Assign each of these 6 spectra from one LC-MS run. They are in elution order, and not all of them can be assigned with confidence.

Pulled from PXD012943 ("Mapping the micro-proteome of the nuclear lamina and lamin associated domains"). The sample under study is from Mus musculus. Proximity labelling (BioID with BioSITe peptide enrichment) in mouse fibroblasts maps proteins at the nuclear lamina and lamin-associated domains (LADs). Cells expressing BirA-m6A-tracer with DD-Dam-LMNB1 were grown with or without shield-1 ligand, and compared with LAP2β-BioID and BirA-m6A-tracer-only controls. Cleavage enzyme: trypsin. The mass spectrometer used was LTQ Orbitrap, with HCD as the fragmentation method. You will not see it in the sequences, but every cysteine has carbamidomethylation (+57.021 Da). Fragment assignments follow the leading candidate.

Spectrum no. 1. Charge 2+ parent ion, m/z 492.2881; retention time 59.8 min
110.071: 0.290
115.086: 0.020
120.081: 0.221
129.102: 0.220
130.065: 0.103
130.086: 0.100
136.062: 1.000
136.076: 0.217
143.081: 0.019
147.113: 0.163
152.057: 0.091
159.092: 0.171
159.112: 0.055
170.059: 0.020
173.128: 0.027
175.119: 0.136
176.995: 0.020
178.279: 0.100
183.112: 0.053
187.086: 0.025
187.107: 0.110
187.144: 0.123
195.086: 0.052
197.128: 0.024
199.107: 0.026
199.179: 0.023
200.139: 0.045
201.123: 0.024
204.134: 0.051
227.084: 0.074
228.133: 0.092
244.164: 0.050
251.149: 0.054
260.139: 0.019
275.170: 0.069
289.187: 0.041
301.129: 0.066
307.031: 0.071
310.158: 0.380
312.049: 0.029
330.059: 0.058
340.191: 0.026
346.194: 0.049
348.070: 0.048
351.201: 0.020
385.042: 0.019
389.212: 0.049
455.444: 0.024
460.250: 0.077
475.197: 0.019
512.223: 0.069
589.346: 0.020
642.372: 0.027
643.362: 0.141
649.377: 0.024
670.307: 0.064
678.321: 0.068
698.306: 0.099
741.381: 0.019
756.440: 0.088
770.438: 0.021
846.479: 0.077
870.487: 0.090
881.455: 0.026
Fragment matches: y1-H2O = 129.102; y1 = 147.113; y4 = 643.362; y1-NH3 = 130.086; b2 = 228.133; y6 = 870.487; y5 = 756.440; a2 = 200.139; y3 = 289.187; y2-NH3 = 201.123
Rank 1: LNIK[+226.0776]AAK
Conf.: 0.40
Also possible: other [0.60]

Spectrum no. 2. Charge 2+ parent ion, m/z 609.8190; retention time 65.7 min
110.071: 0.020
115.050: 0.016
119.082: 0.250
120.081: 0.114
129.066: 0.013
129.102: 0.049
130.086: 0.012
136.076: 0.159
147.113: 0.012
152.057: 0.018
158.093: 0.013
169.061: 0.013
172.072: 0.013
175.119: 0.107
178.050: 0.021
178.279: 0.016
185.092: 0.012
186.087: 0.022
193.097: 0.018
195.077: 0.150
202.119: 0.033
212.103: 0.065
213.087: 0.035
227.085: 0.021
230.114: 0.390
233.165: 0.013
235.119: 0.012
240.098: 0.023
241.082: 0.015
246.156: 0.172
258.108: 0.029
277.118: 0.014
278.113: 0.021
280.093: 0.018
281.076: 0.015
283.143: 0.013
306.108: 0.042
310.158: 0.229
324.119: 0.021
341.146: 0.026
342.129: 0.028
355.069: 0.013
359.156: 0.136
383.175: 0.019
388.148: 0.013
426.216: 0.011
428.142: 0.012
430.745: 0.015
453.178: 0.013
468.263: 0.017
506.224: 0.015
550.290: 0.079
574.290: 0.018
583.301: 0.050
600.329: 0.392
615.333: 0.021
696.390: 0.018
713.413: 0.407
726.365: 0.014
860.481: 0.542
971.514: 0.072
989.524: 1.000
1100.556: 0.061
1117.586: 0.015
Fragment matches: y6 = 989.524; y5 = 860.481; y4 = 713.413; y3 = 600.329; b2 = 230.114; y2 = 246.156; b3 = 359.156; Imm-F = 120.081; y1 = 175.119; y7-H2O²⁺ = 550.290; y6-H2O = 971.514; b2-H2O = 212.103; y7-NH3 = 1100.556; y3-NH3 = 583.301; b2-NH3 = 213.087; a2 = 202.119; internal QE = 258.108; b3-NH3 = 342.129; b3-H2O = 341.146; internal QE-H2O = 240.098; internal FLK[+226.0776] = 615.333; y4-NH3 = 696.390; internal LK[+226.0776] = 468.263; y5²⁺ = 430.745; b4 = 506.224; y7 = 1117.586; internal EF = 277.118; y1-NH3 = 158.093; internal K[+226.0776]A = 426.216
Rank 1: TQEFLK[+226.0776]AR
Conf.: 0.90
Also possible: nothing close
Mass error: +0.6 ppm | Backbone bonds with an ion: 7 of 7 | Species: Mus musculus

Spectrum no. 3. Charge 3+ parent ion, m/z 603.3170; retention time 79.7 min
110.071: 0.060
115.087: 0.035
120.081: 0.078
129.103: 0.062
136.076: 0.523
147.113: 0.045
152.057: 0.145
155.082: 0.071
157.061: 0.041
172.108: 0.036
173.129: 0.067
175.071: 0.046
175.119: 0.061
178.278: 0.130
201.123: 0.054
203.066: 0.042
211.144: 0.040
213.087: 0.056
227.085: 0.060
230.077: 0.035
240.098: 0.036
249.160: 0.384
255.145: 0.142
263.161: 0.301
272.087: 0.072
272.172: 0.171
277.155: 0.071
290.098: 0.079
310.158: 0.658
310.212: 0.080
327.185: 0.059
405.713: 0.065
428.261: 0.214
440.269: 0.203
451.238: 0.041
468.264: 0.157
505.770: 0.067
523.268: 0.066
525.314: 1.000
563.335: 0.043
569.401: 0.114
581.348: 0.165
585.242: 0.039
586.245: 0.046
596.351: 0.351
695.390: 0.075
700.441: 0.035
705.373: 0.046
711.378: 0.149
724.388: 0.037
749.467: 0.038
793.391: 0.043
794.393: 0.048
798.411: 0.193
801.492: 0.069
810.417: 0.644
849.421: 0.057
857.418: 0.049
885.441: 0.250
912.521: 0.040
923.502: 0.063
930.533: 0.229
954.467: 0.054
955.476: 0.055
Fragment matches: y5 = 525.314; b5 = 810.417; y6 = 596.351; y5²⁺ = 263.161; y9 = 885.441; y4 = 428.261; a2 = 440.269; y8 = 798.411; y2 = 272.172; b3 = 581.348; b2 = 468.264; y7 = 711.378; y2-NH3 = 255.145; internal SSD = 290.098; b4 = 695.390; internal SSD-H2O = 272.087; internal PG = 155.082; b7²⁺ = 505.770; internal LS-CO = 173.129; b5²⁺ = 405.713; b6 = 923.502; y1 = 175.119; a1 = 327.185; internal LS = 201.123; internal SS = 175.071; b3-H2O = 563.335; b5-NH3 = 793.391; internal SD = 203.066; internal SS-H2O = 157.061; b2-NH3 = 451.238; internal ND = 230.077
Rank 1: K[+226.0776]ILNDLSSDAPGVPR
Conf.: 0.85
Also possible: other [0.15]
Mass error: -0.4 ppm | Backbone bonds with an ion: 12 of 14

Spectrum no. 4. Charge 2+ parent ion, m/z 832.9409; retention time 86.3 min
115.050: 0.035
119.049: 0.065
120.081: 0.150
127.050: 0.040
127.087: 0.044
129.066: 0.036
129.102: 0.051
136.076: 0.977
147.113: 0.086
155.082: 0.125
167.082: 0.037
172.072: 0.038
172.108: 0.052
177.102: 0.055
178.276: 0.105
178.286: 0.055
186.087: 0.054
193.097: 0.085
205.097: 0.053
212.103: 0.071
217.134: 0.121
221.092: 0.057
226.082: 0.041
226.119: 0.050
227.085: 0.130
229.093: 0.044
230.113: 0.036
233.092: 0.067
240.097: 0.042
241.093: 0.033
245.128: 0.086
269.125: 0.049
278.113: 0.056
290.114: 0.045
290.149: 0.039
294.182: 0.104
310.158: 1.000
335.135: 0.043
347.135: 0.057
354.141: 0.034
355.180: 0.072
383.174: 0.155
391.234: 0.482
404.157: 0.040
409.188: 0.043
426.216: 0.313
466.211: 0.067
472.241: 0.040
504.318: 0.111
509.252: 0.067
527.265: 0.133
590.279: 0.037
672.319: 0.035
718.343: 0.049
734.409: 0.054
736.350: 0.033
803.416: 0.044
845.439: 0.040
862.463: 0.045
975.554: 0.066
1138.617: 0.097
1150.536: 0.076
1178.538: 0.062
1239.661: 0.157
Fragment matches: Imm-Y = 136.076; y3 = 391.234; b2 = 426.216; y10 = 1239.661; Imm-F = 120.081; b3 = 527.265; internal PF-CO = 217.134; y4 = 504.318; y2 = 294.182; y9 = 1138.617; y1 = 147.113; internal PF = 245.128; internal QT-H2O = 212.103; b3-H2O = 509.252; y8 = 975.554; y6 = 734.409; y1-H2O = 129.102; y7 = 862.463; b5 = 803.416; b2-NH3 = 409.188; internal IQTE = 472.241; y7-NH3 = 845.439; internal QT = 230.113; b4-H2O = 672.319
Rank 1: AK[+226.0776]TYIQTELPFK
Conf.: 0.90
Also possible: nothing close
Mass error: +1.7 ppm | Backbone bonds with an ion: 9 of 11 | Species: Mus musculus

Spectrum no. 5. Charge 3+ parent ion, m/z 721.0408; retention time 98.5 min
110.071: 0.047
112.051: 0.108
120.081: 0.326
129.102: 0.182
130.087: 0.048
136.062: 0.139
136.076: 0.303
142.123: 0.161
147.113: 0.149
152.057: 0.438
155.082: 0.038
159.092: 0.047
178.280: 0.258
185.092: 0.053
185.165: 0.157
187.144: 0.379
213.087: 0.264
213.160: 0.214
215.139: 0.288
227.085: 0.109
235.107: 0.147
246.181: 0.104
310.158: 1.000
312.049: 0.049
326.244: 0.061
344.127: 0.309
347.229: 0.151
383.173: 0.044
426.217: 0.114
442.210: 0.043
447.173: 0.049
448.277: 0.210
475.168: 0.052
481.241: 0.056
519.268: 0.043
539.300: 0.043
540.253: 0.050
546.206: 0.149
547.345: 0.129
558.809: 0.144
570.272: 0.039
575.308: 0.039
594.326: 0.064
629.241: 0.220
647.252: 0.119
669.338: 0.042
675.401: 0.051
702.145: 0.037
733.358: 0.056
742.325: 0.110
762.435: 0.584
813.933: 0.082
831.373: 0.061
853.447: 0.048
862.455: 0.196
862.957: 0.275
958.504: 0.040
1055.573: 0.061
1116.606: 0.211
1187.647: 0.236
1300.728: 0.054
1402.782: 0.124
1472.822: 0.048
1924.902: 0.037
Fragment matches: y7 = 762.435; a2 = 187.144; internal PDM = 344.127; b2 = 215.139; y9 = 1187.647; y8 = 1116.606; y4 = 448.277; y1-H2O = 129.102; y3 = 347.229; internal PDMMA = 546.206; y1 = 147.113; y8²⁺ = 558.809; y5 = 547.345; internal PDMMAT = 647.252; b7-H2O = 742.325; y2 = 246.181; y9²⁺ = 594.326; y10 = 1300.728; internal PDMM = 475.168; y6 = 675.401; b5-H2O = 540.253; y1-NH3 = 130.087; y12 = 1472.822; internal LAK[+226.0776] = 539.300; internal K[+226.0776]SQV = 669.338; internal K[+226.0776]SQ = 570.272
Rank 1: ITPDMMATLAK[+226.0776]SQVTTVK
Conf.: 0.90
Also possible: nothing close
Mass error: +0.6 ppm | Backbone bonds with an ion: 12 of 17 | Species: Mus musculus

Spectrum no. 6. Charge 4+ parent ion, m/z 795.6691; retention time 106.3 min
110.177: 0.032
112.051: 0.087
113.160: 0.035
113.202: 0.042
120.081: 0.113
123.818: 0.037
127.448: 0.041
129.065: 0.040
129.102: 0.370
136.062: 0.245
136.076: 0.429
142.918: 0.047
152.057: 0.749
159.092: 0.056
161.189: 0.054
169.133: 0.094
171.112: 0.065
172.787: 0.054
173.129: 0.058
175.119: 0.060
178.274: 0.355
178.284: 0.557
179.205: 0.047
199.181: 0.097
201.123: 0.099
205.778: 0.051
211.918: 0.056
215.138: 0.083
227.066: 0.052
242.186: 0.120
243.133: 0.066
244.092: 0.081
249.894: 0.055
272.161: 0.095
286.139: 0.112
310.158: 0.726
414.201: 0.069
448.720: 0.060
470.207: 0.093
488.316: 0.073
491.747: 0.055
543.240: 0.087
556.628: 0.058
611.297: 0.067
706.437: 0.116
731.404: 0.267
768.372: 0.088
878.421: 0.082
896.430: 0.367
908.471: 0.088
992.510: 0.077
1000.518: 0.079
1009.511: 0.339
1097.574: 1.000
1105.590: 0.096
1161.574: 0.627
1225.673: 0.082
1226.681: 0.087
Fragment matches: y10-CH4SO = 1097.574; y10 = 1161.574; b7 = 896.430; b8 = 1009.511; y7 = 731.404; b3 = 286.139; b5 = 768.372; y16²⁺ = 908.471; y11-CH4SO iso1 = 1226.681; y11-CH4SO = 1225.673; b7-H2O = 878.421; internal GGE = 244.092; y9-CH4SO = 1000.518; y4 = 488.316; internal QDGI = 414.201; internal K[+226.0776]QGA = 611.297; b2 = 171.112; b7²⁺ = 448.720; y1 = 175.119; Imm-W = 159.092
Rank 1: GIDK[+226.0776]QGALLLEQDGIIKPWM[+15.9949]GGEISLR
Conf.: 0.35
Also possible: other [0.65]